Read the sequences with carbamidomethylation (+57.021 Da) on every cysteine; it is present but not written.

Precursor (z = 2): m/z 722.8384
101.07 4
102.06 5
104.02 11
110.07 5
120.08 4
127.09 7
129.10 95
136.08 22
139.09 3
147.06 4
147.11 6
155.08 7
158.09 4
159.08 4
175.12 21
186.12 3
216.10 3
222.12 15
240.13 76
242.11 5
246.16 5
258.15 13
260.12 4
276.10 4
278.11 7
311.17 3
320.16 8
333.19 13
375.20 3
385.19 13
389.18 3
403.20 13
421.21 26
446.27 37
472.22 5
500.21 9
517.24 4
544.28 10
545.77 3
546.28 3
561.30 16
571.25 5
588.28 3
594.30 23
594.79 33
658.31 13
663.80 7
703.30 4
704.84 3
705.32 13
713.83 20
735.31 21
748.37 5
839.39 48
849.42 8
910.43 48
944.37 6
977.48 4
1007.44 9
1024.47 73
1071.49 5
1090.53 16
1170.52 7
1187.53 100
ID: EKYNADYDLSAR
Certainty: fairly confident
Modified residues: none
Precursor mass error: -0.5 ppm
Matched intensity: 60%
Backbone bonds with an ion: 10 of 11
Residues whose order the peaks leave open: D6-Y7
Assigned peaks: a1 102.06 | imm(Y) 136.08 | y1-NH3 158.09 | int SA 159.08 | y1 175.12 | b2-H2O 240.13 | y2 246.16 | b2 258.15 | int YN 278.11 | y3 333.19 | b3-H2O 403.20 | b3 421.21 | y4 446.27 | b4-H2O 517.24 | y5 561.30 | b5-H2O 588.28 | y11++ 658.31 | b6-H2O 703.30 | precursor-H2O++ 713.83 | y7 839.39 | y8 910.43 | y9-NH3 1007.44 | y9 1024.47 | y10 1187.53

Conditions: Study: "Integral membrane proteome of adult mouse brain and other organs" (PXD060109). Source organism: Mus musculus. The enzyme used for digestion was trypsin.